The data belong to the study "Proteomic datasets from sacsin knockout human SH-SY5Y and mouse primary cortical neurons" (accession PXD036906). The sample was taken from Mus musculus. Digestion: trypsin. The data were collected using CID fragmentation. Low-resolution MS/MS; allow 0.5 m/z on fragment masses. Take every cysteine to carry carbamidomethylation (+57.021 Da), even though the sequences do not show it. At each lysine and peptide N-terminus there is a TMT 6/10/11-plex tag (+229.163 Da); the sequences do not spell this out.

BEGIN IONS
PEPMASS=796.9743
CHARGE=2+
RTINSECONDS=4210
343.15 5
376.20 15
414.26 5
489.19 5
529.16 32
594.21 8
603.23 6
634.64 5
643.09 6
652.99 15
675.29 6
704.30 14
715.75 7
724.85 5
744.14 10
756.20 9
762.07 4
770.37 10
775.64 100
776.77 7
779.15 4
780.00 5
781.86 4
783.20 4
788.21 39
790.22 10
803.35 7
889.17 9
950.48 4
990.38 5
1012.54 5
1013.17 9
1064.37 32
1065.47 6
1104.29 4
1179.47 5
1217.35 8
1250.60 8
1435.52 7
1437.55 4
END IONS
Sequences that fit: {"LADNFVTNIK": "99%"}
Elemental formula: C67[13C]8H123N15[15N]2O20
Theoretical neutral mass: 1591.9339 Da
Precursor mass error: +0.1 ppm
Intensity explained: 50%
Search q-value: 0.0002
Species: Mus musculus
Observed mass: 1591.934 Da
Annotated peaks:
343.15: b1
376.20: y1
414.26: b2
489.19: y2
529.16: b3
603.23: y3
643.09: b4
704.30: y4
788.21: precursor-H2O^2+
790.22: b5
803.35: y5
889.17: b6
950.48: y6
990.38: b7
1064.37: y7
1065.47: y7 iso1
1104.29: b8
1179.47: y8
1217.35: b9
1250.60: y9